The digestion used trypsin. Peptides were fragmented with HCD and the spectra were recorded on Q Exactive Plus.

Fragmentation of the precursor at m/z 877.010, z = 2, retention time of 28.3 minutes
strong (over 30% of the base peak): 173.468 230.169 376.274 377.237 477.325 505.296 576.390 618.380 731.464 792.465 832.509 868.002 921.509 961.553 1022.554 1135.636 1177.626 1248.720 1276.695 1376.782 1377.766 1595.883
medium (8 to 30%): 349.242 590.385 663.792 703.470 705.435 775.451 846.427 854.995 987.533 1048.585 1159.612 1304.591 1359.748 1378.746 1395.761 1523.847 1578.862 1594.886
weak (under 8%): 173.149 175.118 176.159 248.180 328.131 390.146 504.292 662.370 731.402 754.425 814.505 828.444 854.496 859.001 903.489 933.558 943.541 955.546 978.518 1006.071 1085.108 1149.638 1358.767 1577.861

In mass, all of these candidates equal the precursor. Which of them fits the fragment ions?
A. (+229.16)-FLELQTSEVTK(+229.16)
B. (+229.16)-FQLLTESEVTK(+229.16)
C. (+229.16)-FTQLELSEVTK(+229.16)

Pick B, (+229.16)-FQLLTESEVTK(+229.16).

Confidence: very strong, 99%
Interpreted peaks:
whole tag	230.169
a_1	349.242
y_1	376.274
b_1	377.237
y_2	477.325
b_2	505.296
y_3	576.390
a_3	590.385
b_3	618.380
a_4	703.470
y_4	705.435
b_4	731.464
y_5	792.465
b_5-H2O	814.505
b_5	832.509
precursor-H2O(2+)	868.002
y_6-H2O	903.489
y_6	921.509
a_6	933.558
b_6-H2O	943.541
b_6	961.553
y_7	1022.554
b_7	1048.585
y_8	1135.636
a_8	1149.638
b_8-H2O	1159.612
b_8	1177.626
y_9	1248.720
b_9	1276.695
y_10-H2O	1358.767
y_10	1376.782